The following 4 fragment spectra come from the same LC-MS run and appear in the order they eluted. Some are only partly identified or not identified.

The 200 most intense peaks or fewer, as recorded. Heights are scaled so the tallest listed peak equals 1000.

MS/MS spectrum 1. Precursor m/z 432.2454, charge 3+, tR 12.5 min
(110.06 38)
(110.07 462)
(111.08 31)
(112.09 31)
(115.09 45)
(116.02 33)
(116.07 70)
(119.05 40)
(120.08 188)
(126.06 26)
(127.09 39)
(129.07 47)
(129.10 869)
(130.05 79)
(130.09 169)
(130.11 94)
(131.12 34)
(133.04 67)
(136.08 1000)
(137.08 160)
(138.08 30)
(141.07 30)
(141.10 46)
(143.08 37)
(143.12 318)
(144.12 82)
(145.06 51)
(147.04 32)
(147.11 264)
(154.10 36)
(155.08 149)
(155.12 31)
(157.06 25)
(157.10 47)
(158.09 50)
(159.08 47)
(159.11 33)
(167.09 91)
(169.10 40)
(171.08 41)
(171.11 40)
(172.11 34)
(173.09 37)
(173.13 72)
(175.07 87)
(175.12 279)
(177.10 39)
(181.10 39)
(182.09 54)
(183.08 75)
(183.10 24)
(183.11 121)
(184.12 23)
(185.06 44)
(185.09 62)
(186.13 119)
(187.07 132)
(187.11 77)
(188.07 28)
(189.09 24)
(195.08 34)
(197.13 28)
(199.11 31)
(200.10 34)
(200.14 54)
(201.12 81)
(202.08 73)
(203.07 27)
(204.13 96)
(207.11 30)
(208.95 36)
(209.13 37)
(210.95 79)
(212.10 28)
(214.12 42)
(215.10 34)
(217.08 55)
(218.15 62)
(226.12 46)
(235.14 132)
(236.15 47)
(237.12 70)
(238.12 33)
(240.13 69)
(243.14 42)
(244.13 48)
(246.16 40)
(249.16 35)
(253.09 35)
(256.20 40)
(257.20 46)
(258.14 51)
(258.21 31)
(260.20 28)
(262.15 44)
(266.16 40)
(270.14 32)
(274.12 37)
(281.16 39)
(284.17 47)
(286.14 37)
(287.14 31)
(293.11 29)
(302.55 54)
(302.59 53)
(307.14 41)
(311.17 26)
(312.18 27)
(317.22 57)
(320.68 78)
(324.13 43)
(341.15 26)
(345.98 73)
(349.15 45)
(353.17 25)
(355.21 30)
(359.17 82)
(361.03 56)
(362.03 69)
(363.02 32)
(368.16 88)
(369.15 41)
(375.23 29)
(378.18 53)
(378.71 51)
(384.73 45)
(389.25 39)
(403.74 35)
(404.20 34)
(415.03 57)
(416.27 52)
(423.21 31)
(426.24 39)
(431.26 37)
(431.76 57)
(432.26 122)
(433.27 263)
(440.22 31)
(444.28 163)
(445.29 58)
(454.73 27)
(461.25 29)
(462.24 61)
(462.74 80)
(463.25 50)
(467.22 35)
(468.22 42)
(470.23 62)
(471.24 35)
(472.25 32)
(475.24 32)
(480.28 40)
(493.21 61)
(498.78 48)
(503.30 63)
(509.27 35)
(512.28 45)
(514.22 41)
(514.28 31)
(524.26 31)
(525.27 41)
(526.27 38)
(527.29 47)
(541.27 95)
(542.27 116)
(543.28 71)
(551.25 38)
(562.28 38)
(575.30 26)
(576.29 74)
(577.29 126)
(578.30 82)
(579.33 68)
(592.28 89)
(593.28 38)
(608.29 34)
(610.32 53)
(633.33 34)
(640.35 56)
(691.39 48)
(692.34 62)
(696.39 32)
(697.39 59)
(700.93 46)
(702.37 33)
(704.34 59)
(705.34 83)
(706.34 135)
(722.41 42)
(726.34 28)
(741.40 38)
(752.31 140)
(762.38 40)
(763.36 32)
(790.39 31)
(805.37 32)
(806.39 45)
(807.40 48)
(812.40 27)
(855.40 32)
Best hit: QAVLDKHNTLR, 65%
Labelled peaks:
175.12  y1 +R
389.25  y3 +TL
503.30  y4 +N
640.35  y5 +H
320.68  y5^2+
384.73  y6^2+ +K
498.78  y8^2+ +LD
200.10  b2 +QA
527.29  b5 +VLD
158.09  y1-NH3
186.13  y3-H2O^2+
182.09  b2-H2O
183.08  b2-NH3
281.16  b3-H2O
509.27  b5-H2O
172.11  a2
426.24  parent-H2O^3+
110.07  imm. H
112.09  imm. R-NH3
111.08  imm. H isotope

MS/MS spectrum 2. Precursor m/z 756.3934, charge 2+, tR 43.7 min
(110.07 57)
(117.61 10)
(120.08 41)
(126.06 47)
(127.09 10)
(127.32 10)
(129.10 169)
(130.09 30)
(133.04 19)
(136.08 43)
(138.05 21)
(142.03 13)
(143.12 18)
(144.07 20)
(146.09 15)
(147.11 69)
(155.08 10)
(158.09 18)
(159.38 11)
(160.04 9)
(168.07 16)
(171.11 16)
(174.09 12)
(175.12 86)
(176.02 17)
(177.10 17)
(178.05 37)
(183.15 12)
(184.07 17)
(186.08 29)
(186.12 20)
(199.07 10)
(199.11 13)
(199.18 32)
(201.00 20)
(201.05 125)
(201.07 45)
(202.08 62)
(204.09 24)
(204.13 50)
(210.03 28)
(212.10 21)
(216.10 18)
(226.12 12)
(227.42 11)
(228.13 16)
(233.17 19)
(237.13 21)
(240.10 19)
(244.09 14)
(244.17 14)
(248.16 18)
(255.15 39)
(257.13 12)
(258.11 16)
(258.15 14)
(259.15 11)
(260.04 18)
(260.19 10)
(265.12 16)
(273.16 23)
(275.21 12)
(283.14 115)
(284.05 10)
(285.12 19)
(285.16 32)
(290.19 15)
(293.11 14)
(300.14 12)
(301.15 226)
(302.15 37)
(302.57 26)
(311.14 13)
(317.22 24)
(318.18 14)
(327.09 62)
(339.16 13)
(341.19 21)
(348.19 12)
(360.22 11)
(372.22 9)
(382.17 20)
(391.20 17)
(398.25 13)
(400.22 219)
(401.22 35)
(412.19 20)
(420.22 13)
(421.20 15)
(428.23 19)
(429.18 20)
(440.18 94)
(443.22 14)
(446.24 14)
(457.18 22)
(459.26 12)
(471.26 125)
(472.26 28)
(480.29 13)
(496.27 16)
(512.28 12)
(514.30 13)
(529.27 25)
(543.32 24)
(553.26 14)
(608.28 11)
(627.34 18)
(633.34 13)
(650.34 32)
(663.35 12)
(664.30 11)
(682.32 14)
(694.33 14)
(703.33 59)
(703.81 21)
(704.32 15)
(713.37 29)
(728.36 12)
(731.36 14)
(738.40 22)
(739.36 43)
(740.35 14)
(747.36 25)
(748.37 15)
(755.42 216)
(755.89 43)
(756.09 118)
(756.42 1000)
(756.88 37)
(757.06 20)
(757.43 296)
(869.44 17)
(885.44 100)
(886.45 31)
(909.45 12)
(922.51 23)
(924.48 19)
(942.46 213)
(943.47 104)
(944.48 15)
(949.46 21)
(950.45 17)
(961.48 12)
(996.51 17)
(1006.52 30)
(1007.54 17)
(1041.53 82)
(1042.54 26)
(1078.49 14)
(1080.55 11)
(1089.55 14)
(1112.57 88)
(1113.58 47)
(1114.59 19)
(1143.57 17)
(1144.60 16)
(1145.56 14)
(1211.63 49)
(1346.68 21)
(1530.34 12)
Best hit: no confident match

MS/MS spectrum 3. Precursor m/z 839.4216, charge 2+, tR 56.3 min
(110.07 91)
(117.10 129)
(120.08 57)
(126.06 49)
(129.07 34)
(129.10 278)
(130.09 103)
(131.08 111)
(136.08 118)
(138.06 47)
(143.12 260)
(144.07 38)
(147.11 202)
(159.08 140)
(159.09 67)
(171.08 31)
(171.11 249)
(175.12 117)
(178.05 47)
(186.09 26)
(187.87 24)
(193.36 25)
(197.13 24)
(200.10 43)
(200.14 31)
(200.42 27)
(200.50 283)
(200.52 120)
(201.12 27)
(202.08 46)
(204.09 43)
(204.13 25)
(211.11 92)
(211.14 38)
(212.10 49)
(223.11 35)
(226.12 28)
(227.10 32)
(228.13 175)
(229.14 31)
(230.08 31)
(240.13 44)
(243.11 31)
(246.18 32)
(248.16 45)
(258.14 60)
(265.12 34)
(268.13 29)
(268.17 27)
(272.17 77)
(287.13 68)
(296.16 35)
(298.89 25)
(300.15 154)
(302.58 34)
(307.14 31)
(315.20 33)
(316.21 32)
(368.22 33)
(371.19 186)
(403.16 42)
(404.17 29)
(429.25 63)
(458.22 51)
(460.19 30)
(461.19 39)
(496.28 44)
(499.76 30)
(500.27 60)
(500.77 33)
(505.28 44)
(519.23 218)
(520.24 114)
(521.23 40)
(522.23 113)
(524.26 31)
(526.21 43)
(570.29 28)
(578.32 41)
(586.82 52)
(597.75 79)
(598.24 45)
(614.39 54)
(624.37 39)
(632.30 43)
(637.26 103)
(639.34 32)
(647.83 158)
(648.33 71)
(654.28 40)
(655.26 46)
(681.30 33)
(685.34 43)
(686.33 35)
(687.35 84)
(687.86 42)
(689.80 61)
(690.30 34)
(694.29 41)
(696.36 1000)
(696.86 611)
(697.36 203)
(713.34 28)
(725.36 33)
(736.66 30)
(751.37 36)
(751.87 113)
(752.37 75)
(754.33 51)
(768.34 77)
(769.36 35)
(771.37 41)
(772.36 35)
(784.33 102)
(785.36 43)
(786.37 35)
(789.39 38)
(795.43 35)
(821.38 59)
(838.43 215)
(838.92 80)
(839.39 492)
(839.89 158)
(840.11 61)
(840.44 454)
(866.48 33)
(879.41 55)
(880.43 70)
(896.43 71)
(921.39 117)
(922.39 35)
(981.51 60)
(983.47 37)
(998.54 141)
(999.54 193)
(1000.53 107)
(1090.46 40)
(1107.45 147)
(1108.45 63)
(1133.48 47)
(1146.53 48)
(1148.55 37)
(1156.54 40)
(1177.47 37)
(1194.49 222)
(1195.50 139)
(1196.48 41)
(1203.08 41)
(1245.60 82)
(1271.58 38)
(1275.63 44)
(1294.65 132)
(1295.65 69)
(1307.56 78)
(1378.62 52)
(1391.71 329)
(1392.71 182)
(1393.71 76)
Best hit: SAQPPTDDEIKSYVK, 95%
PTMs: none | Chemical formula: C73H116N18O27 | Calculated monoisotopic mass: 1676.8257 Da | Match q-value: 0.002
Labelled peaks:
147.11  y1 +K
246.18  y2 +V
496.28  y4 +SY
624.37  y5 +K
1294.65  y11
647.83  y11^2+
1391.71  y12 +P
696.36  y12^2+
159.08  b2 +SA
287.13  b3 +Q
129.10  y1-H2O
130.09  y1-NH3
687.35  y12-H2O^2+
751.37  y13-H2O^2+
751.87  y13-NH3^2+
131.08  a2
296.16  internal PPT
526.21  internal PPTDD
136.08  imm. Y
648.33  y11^2+ isotope
687.86  y12-H2O^2+ isotope
696.86  y12^2+ isotope
697.36  y12^2+ 2nd isotope
752.37  y13-NH3^2+ isotope
1295.65  y11 isotope
1392.71  y12 isotope
1393.71  y12 2nd isotope

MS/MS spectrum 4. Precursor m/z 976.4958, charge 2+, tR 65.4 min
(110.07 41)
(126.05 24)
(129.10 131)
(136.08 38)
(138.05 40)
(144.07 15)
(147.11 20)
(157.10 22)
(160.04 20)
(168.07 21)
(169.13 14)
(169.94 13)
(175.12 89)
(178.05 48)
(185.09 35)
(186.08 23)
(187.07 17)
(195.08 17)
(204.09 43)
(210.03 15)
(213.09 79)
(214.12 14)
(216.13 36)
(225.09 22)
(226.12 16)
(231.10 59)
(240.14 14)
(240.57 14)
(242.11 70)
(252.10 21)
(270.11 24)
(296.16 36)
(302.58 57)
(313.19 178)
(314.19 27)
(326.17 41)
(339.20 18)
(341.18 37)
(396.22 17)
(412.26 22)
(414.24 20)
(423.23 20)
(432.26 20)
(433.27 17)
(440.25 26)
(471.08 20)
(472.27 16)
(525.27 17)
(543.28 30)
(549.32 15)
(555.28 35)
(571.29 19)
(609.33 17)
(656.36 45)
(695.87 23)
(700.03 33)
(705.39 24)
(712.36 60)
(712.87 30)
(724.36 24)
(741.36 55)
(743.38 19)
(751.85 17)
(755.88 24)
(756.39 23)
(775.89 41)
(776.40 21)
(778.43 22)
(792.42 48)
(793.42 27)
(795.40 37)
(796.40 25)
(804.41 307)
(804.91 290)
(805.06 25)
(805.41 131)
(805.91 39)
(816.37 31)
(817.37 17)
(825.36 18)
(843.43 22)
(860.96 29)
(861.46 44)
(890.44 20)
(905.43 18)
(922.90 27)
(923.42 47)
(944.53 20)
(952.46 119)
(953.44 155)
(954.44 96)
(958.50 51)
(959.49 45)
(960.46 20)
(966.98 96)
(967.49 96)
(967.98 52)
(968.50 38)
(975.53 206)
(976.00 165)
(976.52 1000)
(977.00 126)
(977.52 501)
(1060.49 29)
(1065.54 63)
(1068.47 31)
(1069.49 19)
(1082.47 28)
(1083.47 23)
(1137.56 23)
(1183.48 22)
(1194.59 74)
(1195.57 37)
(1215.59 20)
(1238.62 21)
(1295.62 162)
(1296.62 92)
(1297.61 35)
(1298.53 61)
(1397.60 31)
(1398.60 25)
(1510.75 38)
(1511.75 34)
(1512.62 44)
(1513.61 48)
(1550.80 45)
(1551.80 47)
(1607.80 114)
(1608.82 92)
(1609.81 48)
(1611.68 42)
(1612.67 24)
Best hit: unassigned

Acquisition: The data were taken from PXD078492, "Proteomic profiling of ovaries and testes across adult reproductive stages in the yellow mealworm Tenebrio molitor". Species: Tenebrio molitor. Sample details: material: ovary; time: 1 days post-eclosion. Digestion protease: trypsin. Fragmentation: HCD; instrument: Q Exactive HF.